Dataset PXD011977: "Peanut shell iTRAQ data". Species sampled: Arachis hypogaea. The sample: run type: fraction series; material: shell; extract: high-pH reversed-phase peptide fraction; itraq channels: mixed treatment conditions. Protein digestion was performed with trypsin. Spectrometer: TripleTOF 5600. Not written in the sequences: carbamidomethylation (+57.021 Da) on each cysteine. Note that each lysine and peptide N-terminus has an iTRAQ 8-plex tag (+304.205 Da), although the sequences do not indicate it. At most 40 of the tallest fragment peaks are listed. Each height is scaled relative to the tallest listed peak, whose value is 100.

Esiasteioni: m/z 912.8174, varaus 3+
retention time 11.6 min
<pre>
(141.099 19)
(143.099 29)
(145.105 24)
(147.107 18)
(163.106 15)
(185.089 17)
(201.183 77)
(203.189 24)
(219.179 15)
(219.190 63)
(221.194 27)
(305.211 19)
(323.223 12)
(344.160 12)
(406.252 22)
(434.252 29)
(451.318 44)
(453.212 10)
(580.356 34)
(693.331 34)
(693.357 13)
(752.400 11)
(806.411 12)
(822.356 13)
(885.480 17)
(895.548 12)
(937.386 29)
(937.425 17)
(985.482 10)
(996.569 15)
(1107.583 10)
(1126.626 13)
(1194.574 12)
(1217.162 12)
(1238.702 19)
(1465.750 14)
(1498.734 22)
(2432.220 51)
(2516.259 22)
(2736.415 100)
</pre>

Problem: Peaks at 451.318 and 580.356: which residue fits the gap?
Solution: The gap amounts to 129.038; the matching residue is glutamate (E) at residue mass 129.043.

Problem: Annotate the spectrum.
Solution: y1 451.318; y2 580.356; y6 996.569; y8 1238.702; b1 434.252; b4 693.331; b6 937.386; b8 1498.734; b9++ 806.411; a1 406.252; cleaved tag 305.211

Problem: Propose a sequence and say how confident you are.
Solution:
1. EGSDEDKEIETTTIEK | 0.99

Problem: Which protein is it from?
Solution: Lon protease homolog, mitochondrial (Ahy_B09g096340, A0A444XK44), residues 759 to 774 (other genes whose proteins hold it: 1).

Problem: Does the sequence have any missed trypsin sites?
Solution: It contains 1, located after K7.